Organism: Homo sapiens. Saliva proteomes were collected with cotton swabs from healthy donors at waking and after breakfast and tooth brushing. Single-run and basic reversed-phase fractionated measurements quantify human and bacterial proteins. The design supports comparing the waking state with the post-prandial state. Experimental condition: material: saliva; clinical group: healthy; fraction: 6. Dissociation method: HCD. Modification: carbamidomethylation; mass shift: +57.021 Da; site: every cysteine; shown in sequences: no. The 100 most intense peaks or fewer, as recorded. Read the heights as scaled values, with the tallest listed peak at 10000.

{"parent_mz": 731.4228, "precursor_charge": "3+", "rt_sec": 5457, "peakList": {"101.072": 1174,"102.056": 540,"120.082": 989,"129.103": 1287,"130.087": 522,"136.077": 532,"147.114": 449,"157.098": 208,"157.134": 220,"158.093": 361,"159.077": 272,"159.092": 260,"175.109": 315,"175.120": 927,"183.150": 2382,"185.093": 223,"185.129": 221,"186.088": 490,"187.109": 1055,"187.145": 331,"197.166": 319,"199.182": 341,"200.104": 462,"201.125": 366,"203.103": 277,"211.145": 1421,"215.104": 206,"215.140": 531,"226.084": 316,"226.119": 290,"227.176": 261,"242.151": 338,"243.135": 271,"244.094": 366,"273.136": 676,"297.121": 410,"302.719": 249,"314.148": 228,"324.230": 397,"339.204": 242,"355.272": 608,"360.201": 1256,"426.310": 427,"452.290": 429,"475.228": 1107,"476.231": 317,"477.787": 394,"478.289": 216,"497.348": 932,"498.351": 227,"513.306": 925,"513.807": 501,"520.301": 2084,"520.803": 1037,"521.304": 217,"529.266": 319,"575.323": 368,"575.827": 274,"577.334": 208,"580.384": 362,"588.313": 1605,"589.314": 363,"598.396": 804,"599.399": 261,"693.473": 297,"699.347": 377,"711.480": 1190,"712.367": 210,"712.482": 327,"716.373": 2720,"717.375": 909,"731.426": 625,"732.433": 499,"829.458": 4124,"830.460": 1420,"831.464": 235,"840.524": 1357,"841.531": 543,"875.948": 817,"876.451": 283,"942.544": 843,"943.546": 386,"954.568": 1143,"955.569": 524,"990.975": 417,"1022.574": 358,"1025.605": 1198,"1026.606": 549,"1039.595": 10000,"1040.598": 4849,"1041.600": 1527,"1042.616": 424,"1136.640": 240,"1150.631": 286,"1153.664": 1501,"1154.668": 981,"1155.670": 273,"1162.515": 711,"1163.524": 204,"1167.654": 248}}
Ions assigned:
y1 175.120
y3 360.201
y4 475.228
y5 588.313
y6 716.373
y7 829.458
y8 942.544
y9 1039.595
y9(2+) 520.301
y10 1167.654
b3 355.272
b4 426.310
b5 497.348
b6 598.396
b7 711.480
b8 840.524
b9 954.568
b9(2+) 477.787
b10 1025.605
b10(2+) 513.306
b11 1153.664
b11(2+) 577.334
y1-NH3 158.093
y6-NH3 699.347
y9-NH3 1022.574
y10-NH3 1150.631
y10-H2O(2+) 575.323
b6-H2O 580.384
b7-H2O 693.473
b11-NH3 1136.640
p(3+) 731.426
int. IA-CO 157.134
int. PI-CO 183.150
int. IA 185.129
int. NA 186.088
int. TI-CO 187.145
int. II-CO 199.182
int. AQ 200.104
int. PI 211.145
int. TI 215.140
int. EN-H2O 226.084
int. QP 226.119
int. II 227.176
int. LQ 242.151
int. IE 243.135
int. EN 244.094
int. NAQ 314.148
int. PIL 324.230
int. QPI 339.204
int. QPIL 452.290
Q immonium 101.072
E immonium 102.056
y4 iso1 476.231
b9(2+) iso1 478.289
b5 iso1 498.351
b10(2+) iso1 513.807
y9(2+) iso1 520.803
y9(2+) iso2 521.304
y10-H2O(2+) iso1 575.827
y5 iso1 589.314
b6 iso1 599.399
b7 iso1 712.482
y6 iso1 717.375
y7 iso1 830.460
y7 iso2 831.464
b8 iso1 841.531
y8 iso1 943.546
b9 iso1 955.569
b10 iso1 1026.606
y9 iso1 1040.598
y9 iso2 1041.600
b11 iso1 1154.668
b11 iso2 1155.670
Peptide: KIIAATIENAQPILQIDNAR (99%)
Modified residues: none | Formula: C96H166N28O30 | Calculated mass: 2191.2325 Da | Precursor error: +6.4 ppm | Backbone bonds with an ion: 16 of 19 | From protein: Keratin, type I cytoskeletal 16 (KRT16, P08779) | Residues: 177-196 | Measured neutral mass: 2191.247 Da | Order taken from the database: K1-I3, N18-A19